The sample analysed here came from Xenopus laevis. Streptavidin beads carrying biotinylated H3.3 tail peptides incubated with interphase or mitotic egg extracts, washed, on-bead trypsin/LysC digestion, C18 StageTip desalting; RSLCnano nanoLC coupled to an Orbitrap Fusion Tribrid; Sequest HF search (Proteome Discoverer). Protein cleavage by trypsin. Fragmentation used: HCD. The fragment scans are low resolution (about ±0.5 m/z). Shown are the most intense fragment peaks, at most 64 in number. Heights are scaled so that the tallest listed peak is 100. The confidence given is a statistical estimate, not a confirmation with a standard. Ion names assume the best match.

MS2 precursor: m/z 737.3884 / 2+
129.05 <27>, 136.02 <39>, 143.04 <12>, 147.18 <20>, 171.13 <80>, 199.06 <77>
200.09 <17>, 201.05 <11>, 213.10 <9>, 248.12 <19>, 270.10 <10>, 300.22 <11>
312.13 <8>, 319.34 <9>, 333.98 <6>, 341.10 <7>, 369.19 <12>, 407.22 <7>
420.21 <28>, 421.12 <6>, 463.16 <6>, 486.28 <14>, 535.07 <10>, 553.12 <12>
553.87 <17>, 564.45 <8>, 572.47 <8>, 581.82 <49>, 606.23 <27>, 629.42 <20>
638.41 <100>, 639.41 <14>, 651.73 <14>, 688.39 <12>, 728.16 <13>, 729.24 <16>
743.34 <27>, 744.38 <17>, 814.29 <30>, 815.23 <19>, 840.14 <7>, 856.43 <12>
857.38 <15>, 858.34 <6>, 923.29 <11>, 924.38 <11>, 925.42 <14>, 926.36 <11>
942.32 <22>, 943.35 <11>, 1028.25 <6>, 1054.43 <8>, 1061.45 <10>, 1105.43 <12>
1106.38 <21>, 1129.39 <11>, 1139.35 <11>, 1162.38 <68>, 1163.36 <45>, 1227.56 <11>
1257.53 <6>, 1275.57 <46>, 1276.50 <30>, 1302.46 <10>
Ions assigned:
mz,ion
638.41,y12++
171.13,a2
199.06,b2
1162.38,y11
581.82,y11++
1275.57,y12
1163.36,y11 M+1
136.02,imm Y
1276.50,y12 M+1
814.29,y8
420.21,y4
129.05,y1-H2O
743.34,y7
606.23,y6
942.32,y9
147.18,y1
629.42,y12-H2O++
815.23,y8 M+1
248.12,y2
925.42,y9-NH3
728.16,parent-H2O++
553.12,y10++
369.19,b4
1105.43,y10
924.38,y9-H2O
943.35,y9 M+1
535.07,y5
312.13,b3
1054.43,b10
341.10,a4
421.12,y4 M+1
1257.53,y12-H2O
Shortlist: {"VVIGYQAHADTATK": 0.99}
Modified residues: none
Formula: C65H104N18O21
Calculated mass: 1472.7623 Da
Precursor mass error: -0.1 ppm
Share of listed intensity explained: 71%
Cleavages seen: 11 of 13
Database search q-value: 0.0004
Order taken from the database: T11-A12